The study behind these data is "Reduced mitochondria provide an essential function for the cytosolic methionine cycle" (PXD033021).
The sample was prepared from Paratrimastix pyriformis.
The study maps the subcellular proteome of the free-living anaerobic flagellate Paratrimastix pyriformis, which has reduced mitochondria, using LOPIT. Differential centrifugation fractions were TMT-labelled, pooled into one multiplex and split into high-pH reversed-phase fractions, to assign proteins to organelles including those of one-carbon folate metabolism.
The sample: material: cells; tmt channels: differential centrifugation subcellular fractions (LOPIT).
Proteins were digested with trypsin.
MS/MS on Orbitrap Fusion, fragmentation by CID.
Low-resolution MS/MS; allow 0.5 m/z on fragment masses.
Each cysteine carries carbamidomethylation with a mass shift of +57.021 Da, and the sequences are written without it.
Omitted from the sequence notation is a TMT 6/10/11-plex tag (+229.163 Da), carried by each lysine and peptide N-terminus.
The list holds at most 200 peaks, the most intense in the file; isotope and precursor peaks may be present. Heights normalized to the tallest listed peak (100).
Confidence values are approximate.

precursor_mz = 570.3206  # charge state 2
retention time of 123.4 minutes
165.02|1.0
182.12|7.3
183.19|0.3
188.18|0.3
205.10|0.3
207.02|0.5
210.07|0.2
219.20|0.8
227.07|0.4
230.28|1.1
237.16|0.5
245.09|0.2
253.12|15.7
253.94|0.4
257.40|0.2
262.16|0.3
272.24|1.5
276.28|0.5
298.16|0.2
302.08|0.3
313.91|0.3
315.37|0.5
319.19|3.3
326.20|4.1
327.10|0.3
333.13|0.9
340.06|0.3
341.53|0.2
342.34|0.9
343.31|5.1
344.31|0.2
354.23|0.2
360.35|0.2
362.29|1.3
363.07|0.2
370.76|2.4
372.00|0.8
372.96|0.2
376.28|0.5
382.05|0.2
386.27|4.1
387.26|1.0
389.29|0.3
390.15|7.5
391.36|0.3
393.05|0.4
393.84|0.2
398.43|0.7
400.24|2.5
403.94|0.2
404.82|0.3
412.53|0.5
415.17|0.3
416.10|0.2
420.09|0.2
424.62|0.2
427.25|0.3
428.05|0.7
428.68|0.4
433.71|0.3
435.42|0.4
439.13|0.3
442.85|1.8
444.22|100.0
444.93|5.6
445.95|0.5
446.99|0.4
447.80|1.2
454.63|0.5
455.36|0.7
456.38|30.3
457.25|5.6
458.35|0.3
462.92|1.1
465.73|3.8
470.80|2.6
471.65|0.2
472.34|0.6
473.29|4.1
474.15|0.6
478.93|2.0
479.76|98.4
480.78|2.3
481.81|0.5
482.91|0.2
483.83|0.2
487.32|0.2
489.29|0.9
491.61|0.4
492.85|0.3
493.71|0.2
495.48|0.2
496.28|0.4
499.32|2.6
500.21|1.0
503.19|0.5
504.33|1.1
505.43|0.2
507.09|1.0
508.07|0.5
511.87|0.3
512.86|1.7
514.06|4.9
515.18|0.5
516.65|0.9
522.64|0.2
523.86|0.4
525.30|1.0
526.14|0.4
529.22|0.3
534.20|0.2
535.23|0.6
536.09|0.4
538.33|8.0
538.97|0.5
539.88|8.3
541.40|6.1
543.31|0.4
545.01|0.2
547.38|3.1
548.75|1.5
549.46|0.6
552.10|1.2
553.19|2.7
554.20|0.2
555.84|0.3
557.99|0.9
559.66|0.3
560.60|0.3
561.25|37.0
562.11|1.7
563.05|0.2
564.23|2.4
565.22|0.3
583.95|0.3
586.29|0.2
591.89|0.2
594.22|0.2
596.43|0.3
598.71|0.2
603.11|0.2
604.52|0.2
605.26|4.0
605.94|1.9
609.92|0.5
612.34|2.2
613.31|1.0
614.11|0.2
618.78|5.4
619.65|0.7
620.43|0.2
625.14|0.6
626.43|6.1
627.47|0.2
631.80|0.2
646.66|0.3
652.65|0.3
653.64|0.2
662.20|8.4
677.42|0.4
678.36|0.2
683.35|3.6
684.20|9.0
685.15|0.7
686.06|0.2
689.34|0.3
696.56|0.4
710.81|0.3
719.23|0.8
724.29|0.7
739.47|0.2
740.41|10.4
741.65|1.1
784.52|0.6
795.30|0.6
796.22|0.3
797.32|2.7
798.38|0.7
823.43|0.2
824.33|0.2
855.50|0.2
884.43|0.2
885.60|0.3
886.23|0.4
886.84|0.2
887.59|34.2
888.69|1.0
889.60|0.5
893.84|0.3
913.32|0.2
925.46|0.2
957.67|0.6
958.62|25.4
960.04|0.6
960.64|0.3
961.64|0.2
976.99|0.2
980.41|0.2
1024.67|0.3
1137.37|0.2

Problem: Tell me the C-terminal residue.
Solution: It is tyrosine (Y).

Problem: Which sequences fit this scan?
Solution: LLIGGGM[+15.9949]AY
ID confidence: 0.99
Also possible: none found

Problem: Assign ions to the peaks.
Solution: y1 (182.12); y2 (253.12); y3 (400.24); y7 (684.20); y8 (797.32); b1 (343.31); b2 (456.38); b4 (626.43); b6 (740.41); b7 (887.59); b8 (958.62); y6-H2O (553.19); a3 (541.40); precursor-H2O++ (561.25); y6-H2O iso1 (554.20); b4 iso1 (627.47); y7 iso1 (685.15); y8 iso1 (798.38); b7 iso1 (888.69)

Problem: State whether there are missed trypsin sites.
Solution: No site was missed.